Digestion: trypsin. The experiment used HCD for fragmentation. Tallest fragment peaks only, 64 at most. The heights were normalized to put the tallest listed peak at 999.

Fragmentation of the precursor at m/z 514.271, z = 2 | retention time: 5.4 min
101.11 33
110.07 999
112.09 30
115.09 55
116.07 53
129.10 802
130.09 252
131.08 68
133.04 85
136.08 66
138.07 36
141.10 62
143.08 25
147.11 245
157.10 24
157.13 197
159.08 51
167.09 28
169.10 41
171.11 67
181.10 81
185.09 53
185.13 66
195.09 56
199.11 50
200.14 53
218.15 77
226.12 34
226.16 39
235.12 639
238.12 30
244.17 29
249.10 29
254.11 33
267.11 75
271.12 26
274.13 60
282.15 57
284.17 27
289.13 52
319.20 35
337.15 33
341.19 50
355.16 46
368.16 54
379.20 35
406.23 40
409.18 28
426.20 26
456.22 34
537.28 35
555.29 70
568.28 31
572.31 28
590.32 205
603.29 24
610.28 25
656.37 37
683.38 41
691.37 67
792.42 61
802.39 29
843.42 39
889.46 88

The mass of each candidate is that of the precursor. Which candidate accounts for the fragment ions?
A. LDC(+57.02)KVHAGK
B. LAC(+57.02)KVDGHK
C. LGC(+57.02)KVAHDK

B, i.e. LAC(+57.02)KVDGHK. Matched b and y ions stand at 1 for A, 8 for B and 2 for C.

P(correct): 0.99
Interpreted peaks:
  101.11 imm. K
  110.07 imm. H
  129.10 y1-H2O
  130.09 y1-NH3
  133.04 imm. C(cam)
  147.11 y1
  157.13 a2
  185.13 b2
  284.17 y2
  341.19 y3
  409.18 int(VDGH)
  456.22 y4
  537.28 y5-H2O
  555.29 y5
  683.38 y6
  843.42 y7